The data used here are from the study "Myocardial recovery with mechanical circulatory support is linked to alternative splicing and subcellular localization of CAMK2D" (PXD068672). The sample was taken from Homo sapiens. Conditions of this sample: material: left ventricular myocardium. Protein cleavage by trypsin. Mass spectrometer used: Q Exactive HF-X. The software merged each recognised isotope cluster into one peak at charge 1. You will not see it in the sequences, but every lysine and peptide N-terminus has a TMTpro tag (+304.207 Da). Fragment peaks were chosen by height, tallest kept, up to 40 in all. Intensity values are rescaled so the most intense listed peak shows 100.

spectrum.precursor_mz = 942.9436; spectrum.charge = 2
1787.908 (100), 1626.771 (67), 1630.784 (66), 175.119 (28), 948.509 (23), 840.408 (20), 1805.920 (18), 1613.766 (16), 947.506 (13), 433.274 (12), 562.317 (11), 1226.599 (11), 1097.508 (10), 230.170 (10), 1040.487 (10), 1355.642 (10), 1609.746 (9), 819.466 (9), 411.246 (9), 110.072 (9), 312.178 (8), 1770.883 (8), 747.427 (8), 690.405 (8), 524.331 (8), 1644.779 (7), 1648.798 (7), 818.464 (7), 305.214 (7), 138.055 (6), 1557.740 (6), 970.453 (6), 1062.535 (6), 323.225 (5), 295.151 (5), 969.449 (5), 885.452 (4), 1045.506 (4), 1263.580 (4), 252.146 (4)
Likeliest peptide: QEYDEAGPS[Phospho]IVHR
How sure: firm
Modified residues: phosphorylation on S9
Molecular formula: C72[13C]7H123N20[15N]2O29P
Calculated monoisotopic mass: 1883.8739 Da
Error: -0.7 ppm
Explained intensity: 33%
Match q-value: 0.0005
Measured neutral mass: 1883.873 Da
Order taken from the database: Y3-D4, P8-S9
Labelled peaks: {"175.119": "y1", "840.408": "b4", "947.506": "y9-H3PO4", "433.274": "b1", "562.317": "b2", "1097.508": "b7", "1040.487": "b6", "411.246": "y3", "110.072": "immonium H", "312.178": "y2", "747.427": "y7-H3PO4", "690.405": "y6-H3PO4", "524.331": "y4", "818.464": "y8-H3PO4", "305.214": "whole tag", "970.453": "b5 13C", "1062.535": "y10-H3PO4", "295.151": "y2-NH3", "969.449": "b5", "1263.580": "b9-H3PO4"}